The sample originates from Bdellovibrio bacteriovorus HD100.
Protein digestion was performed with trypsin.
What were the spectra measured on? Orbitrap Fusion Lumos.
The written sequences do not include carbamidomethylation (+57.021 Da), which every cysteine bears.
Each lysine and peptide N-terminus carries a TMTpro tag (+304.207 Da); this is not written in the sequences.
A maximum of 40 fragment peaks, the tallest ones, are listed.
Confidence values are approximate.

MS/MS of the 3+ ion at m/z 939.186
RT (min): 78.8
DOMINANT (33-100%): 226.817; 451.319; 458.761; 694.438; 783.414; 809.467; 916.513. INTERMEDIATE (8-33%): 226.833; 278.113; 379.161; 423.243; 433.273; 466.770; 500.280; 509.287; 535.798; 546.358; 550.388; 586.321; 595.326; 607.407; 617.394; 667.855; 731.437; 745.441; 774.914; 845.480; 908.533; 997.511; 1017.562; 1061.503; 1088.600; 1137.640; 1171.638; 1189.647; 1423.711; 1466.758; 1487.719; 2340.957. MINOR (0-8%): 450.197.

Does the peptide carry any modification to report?
No, nothing to report.

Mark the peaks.
451.319 y1
550.388 y2
607.407 y3
694.438 y4
809.467 y5
908.533 y6
1137.640 y8
433.273 b1
546.358 b2
617.394 b3
731.437 b4
845.480 b5
916.513 b6
1017.562 b7
1088.600 b8
1189.647 b9
1466.758 b11
1171.638 b9-H2O
278.113 internal YN
379.161 internal TYN
450.197 internal ATYN

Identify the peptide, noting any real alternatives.
QIANNATATYNVLTQVDSGVK - 99%

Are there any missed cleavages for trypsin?
None present.

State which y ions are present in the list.
y1, y2, y3, y4, y5, y6 and y8.